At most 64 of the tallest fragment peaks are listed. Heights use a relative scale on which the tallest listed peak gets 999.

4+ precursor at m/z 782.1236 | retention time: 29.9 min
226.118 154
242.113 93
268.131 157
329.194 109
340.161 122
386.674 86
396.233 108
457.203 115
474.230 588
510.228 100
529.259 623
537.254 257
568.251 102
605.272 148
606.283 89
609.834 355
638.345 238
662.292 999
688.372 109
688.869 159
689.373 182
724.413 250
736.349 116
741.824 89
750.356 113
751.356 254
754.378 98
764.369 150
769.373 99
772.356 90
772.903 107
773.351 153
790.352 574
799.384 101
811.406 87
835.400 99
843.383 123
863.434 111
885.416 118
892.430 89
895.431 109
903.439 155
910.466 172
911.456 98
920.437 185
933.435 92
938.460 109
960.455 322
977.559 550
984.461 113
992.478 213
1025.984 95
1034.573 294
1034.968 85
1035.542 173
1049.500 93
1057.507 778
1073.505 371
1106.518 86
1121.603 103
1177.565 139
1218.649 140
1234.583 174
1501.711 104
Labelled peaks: [(226.12, "internal AGP"), (242.11, "internal P[Oxidation]GA"), (268.13, "internal GPP[Oxidation]"), (340.16, "b5"), (386.67, "y7-18^2"), (457.20, "y4-17"), (474.23, "y4"), (510.23, "b7"), (529.26, "y10^2"), (605.27, "y5"), (662.29, "y6"), (751.36, "b19^2"), (764.37, "y16^2"), (790.35, "y7"), (885.42, "y8-18"), (903.44, "y8"), (920.44, "b23^2"), (960.46, "y9"), (984.46, "b25^2"), (1025.98, "b26-18^2"), (1057.51, "y10"), (1106.52, "b14"), (1177.57, "b15"), (1234.58, "b16"), (1501.71, "b19")]
First choice: GGAGPP[Oxidation]GPEGGKGAAGPP[Oxidation]GPP[Oxidation]GAAGTPGLQGMP[Oxidation]GER, 35%

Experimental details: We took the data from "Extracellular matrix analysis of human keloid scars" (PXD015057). The sample is from Homo sapiens. The sample: material: dermis (de-epithelialized skin); extract: 4 M guanidine hydrochloride (integral ECM fraction). Proteins were proteolysed with trypsin. Instrument = Q Exactive.